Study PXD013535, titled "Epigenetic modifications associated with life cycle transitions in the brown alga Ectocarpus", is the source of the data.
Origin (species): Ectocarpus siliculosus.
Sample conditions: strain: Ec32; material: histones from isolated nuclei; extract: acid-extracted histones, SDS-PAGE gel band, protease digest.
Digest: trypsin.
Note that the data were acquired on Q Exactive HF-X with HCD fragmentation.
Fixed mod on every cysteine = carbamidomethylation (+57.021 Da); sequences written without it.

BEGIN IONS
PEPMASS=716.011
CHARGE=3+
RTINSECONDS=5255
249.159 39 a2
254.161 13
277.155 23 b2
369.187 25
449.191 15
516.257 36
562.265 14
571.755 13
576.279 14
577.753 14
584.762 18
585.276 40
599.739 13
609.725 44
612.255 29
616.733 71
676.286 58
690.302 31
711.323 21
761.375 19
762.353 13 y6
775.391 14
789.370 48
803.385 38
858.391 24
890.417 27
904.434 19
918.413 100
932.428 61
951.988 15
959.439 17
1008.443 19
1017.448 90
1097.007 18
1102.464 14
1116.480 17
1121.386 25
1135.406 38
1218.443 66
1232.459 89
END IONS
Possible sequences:
* YIAPYTGAAIAEYFM(+15.99)YTGK, unlikely
Precursor neutral mass: 2145.011 Da